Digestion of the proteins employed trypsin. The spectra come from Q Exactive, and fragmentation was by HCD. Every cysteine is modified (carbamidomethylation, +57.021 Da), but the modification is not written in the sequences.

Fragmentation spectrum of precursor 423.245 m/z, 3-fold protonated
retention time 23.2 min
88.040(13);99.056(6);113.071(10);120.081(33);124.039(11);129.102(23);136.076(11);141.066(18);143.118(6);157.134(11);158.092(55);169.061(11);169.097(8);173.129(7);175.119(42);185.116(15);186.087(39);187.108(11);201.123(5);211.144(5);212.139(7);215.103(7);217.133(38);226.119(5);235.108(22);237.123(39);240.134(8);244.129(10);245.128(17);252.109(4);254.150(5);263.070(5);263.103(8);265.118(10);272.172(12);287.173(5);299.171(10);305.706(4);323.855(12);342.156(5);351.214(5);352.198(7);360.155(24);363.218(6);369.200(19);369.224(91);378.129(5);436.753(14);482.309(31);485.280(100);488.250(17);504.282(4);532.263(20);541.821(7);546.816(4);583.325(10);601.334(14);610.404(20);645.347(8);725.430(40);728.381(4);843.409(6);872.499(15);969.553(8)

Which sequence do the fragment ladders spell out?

Precursor m/z 423.245 at 3+ works out to 1266.713 Da neutral mass.

y ions in order from the C-terminus, measured from water plus a proton (19.018):
y1 175.119: +156.101 = R
y2 272.172: +97.053 = P
y3 369.224: +97.052 = P
y4 482.309: +113.085 = L/I
y5 610.404: +128.095 = K
y6 725.430: +115.026 = D
y7 872.499: +147.069 = F
y8 969.553: +97.054 = P
From: last y ion; to: whole peptide (MH+); difference: 298.17 = a stretch of undetermined residues

Beginning at a proton (1.007), read the b ions from the N-terminus:
b2 186.087: +185.080 = a gap that could be A + N, or G + Q
b3 299.171: +113.084 = L/I

Sequence with mass gaps: {185.080}LPFDKLPPR. I and L are not distinguished.

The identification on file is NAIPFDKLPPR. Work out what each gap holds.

Gap 185.080 -> NA (185.080)
Its calculated mass is 1266.708 Da, and the precursor gives 1266.713.

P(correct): 99%
Marked peaks:
- 485.280: y8++
- 369.224: y3
- 158.092: a2
- 175.119: y1
- 725.430: y6
- 186.087: b2
- 217.133: internal-PF-CO
- 120.081: imm(F)
- 482.309: y4
- 360.155: internal-PFD
- 235.108: internal-FD-CO
- 610.404: y5
- 245.128: internal-PF
- 488.250: internal-PFDK
- 872.499: y7
- 185.116: y3++
- 601.334: internal-PFDKL
- 436.753: y7++
- 88.040: imm(D)
- 323.855: y8+++
- 272.172: y2
- 169.061: b2-NH3
- 244.129: internal-DK
- 299.171: b3
- 263.103: internal-FD
- 969.553: y8
- 352.198: y3-NH3
- 541.821: y9++
- 363.218: y6++
- 351.214: y3-H2O
- 211.144: internal-IP
- 305.706: y5++
- 504.282: internal-FDKL